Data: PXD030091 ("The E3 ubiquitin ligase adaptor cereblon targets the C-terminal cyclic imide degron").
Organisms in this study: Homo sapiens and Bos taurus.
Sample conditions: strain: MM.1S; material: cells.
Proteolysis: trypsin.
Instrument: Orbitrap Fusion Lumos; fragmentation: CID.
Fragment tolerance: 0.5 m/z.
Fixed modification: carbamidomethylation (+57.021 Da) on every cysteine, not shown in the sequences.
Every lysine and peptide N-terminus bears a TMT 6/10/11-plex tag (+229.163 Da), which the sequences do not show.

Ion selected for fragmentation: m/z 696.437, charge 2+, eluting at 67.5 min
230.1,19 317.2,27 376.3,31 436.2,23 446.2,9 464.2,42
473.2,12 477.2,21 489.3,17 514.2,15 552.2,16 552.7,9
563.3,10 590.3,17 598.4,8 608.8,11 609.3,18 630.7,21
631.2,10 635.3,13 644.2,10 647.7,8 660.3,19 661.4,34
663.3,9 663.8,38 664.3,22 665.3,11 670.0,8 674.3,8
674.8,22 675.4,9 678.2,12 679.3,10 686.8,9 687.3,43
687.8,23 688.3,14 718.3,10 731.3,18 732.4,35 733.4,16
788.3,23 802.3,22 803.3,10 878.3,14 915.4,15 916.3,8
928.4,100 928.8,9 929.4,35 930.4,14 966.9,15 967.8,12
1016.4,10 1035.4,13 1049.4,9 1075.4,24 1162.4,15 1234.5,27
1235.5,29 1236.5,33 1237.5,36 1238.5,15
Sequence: SFPVAALTK
Estimated confidence: very strong, 99%
Other candidates: none
Elemental formula: C60[13C]8H112N12[15N]2O16; Monoisotopic mass: 1390.8590 Da; Share of listed intensity explained: 43%; Cleavages seen: 7 of 8; Neutral mass: 1390.859 Da
Ions assigned: 317.2 (b1) | 376.3 (y1) | 436.2 (a2) | 446.2 (b2-H2O) | 464.2 (b2) | 477.2 (y2) | 590.3 (y3) | 660.3 (b4) | 661.4 (y4) | 687.3 (precursor-H2O++) | 731.3 (b5) | 732.4 (y5) | 733.4 (y5 isotope) | 802.3 (b6) | 803.3 (b6 isotope) | 915.4 (b7) | 916.3 (b7 isotope) | 928.4 (y7) | 1016.4 (b8) | 1075.4 (y8)